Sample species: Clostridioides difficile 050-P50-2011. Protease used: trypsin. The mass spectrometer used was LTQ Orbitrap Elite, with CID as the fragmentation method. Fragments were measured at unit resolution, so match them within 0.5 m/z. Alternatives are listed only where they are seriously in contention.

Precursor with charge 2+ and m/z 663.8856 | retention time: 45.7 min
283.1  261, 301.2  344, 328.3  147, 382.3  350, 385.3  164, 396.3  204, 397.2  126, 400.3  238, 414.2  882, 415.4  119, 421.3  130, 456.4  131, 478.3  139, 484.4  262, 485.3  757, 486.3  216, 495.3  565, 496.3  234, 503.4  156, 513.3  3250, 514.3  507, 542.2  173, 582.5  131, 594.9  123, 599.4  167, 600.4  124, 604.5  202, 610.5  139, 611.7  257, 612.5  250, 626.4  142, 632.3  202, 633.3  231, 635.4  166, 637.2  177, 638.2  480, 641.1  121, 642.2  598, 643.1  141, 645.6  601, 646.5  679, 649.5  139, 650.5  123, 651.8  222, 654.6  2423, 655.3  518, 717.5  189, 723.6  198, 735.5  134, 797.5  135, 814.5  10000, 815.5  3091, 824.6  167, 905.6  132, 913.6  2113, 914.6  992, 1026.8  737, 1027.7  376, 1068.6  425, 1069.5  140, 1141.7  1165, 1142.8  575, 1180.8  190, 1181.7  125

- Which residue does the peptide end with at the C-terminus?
  Lysine, symbol K.

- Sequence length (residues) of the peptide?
  Number of residues: 12.

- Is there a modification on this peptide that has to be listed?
  No.

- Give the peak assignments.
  [(283.1, "b_3-H2O"), (301.2, "b_3"), (396.3, "b_4-H2O"), (414.2, "b_4"), (415.4, "b_4 M+1"), (495.3, "b_5-H2O"), (513.3, "b_5"), (514.3, "b_5 M+1"), (604.5, "y_5"), (654.6, "precursor-H2O^2+"), (814.5, "y_7"), (815.5, "y_7 M+1"), (913.6, "y_8"), (914.6, "y_8 M+1"), (1026.8, "y_9"), (1027.7, "y_9 M+1"), (1141.7, "y_10"), (1142.8, "y_10 M+1")]

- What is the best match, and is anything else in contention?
  GKDIVPLTENIK - 0.99